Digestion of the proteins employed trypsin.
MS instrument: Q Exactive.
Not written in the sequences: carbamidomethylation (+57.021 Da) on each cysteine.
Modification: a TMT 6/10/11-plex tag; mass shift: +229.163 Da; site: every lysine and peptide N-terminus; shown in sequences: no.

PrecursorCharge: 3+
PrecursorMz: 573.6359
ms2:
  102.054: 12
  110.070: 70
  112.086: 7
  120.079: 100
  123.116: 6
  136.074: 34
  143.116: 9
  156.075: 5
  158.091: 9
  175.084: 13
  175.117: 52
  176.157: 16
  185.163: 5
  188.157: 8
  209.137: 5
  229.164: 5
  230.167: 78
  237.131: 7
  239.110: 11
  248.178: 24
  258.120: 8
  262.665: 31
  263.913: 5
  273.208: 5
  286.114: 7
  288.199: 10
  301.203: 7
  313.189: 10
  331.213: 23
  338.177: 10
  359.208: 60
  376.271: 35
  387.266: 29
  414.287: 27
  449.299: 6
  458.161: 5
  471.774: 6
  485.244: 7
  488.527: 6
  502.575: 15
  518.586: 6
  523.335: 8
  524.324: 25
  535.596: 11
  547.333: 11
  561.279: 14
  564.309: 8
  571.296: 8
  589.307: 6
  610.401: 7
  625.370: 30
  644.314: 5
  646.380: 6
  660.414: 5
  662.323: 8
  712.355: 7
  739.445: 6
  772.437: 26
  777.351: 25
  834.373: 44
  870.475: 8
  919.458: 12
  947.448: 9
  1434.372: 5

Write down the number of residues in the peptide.
Peptide length = 12 residues.

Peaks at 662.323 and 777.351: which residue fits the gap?
The step is 115.028; aspartate (D) has residue mass 115.027 and matches it.

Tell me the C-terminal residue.
Arginine (R)

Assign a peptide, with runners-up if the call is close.
EW(+15.99)TDGLFTHVLR (good, 90%)

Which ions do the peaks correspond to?
175.117 [y1 +R] | 288.199 [y2 +L] | 387.266 [y3 +V] | 524.324 [y4 +H] | 262.665 [y4++] | 625.370 [y5 +T] | 313.189 [y5++] | 772.437 [y6 +F] | 471.774 [y8++ +GL] | 359.208 [b1 +E] | 561.279 [b2 +W(+15.99)] | 662.323 [b3 +T] | 777.351 [b4 +D] | 834.373 [b5 +G] | 947.448 [b6 +L] | 158.091 [y1-NH3] | 571.296 [y10-NH3++] | 644.314 [b3-H2O] | 331.213 [a1] | 919.458 [a6] | 209.137 [internal-HV-CO] | 237.131 [internal-HV] | 239.110 [internal-TH] | 338.177 [internal-THV] | 485.244 [internal-FTHV] | 102.054 [Imm-E] | 110.070 [Imm-H] | 112.086 [Imm-R-NH3] | 120.079 [Imm-F] | 230.167 [intact tag]

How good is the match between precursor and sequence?
The m/z should be 573.6403 in theory, so the error is -7.7 ppm.

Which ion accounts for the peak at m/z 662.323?
m/z 662.323 is identified as b3, representing the first 3 residues (EWT), charge 1+.